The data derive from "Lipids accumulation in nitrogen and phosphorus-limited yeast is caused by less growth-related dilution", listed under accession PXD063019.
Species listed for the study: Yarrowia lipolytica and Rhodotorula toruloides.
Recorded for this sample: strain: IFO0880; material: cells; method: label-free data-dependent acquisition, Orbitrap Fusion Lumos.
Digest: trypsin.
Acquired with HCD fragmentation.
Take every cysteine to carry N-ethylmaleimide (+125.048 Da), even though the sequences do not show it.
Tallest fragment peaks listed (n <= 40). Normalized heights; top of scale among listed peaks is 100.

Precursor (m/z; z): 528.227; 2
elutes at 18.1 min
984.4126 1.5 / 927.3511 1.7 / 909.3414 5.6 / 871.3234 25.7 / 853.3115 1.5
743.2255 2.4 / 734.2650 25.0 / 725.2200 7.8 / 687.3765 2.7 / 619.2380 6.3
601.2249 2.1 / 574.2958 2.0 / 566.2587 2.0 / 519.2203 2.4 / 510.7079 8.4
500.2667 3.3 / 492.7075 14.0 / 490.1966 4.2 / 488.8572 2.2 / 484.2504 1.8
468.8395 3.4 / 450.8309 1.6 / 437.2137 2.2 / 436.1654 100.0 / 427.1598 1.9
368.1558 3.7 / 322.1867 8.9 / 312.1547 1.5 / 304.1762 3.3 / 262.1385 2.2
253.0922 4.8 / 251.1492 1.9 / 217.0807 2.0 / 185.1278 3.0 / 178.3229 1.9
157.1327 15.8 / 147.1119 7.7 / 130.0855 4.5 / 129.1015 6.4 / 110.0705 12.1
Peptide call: ALHDECDK
Chance of being right: 0.99
Elemental formula: C43H66N12O17S | Calculated mass: 1054.4390 Da | Intensity explained: 85% | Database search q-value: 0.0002 | Observed mass: 1054.439 Da | Order not shown by the fragments: none
Ion assignments: 110.0705 = immonium H, 129.1015 = y1-H2O, 130.0855 = y1-NH3, 147.1119 = y1, 157.1327 = a2, 185.1278 = b2, 251.1492 = int. LH, 253.0922 = int. HD, 262.1385 = y2, 304.1762 = b3-H2O, 322.1867 = b3, 427.1598 = y6-H2O^2+, 436.1654 = y6^2+, 437.2137 = b4, 490.1966 = y3, 492.7075 = y7^2+, 519.2203 = p-H2O^2+, 566.2587 = b5, 601.2249 = y4-H2O, 619.2380 = y4, 734.2650 = y5, 853.3115 = y6-H2O, 871.3234 = y6, 909.3414 = b7, 984.4126 = y7